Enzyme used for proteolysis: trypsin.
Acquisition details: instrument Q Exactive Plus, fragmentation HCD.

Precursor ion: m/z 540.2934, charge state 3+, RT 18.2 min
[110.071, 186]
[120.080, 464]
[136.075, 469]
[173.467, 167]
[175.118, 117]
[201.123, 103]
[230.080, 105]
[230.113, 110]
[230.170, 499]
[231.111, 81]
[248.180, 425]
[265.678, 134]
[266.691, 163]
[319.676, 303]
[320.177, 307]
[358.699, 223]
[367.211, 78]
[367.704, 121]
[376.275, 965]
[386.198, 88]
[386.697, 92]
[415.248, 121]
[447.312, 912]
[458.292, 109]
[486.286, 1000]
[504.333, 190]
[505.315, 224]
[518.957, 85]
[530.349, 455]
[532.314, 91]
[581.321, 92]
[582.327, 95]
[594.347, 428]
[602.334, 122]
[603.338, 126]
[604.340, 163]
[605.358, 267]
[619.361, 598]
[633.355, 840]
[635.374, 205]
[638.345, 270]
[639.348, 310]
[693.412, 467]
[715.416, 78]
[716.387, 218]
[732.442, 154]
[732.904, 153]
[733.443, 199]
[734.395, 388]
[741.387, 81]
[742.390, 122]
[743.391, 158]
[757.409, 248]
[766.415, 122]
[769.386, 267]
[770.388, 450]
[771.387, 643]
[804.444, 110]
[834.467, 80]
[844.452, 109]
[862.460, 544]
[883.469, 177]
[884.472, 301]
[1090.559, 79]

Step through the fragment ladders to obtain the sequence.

For precursor m/z 540.2934 and charge 3+: neutral mass 1617.858 Da.

y series | from C-terminus | start H2O + H+ (19.018):
y1 376.275: +357.257 = K(+229.16)
y2 447.312: +71.037 = A
y3 594.347: +147.035 = M(+15.99)
y4 757.409: +163.062 = Y
The gap from the last y ion to the whole peptide (MH+) is 861.46, which corresponds to a stretch of undetermined residues

b series, N-terminal end first, starting from the mass of a proton (1.007):
b ion 415.248: +414.241 = possibly A + N, or G + Q, after taking off the terminal +229.16 (order not shown)
b ion 486.286: +71.038 = A
b ion 633.355: +147.069 = F
b ion 734.395: +101.040 = T
b ion 862.460: +128.065 = Q

Partial sequence: [414.241 Da]AFTQYM[+15.9949]AK[+229.1629].

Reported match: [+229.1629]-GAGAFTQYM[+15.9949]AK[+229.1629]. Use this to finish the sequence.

[+229.1629]-GAG weighs 414.243, for the gap of 414.241.
Total: 1617.859 Da calculated, 1617.858 Da from the precursor.

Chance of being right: 99%
Matched peaks: [(486.286, "b4"), (376.275, "y1"), (447.312, "y2"), (633.355, "b5"), (862.460, "b7"), (230.170, "tag ion"), (136.075, "Y immonium"), (693.412, "y4-CH4SO"), (120.080, "F immonium"), (530.349, "y3-CH4SO"), (594.347, "y3"), (734.395, "b6"), (605.358, "a5"), (757.409, "y4"), (716.387, "b6-H2O"), (415.248, "b3"), (458.292, "a4"), (844.452, "b7-H2O"), (518.957, "precursor-CH4SO+++"), (834.467, "a7")]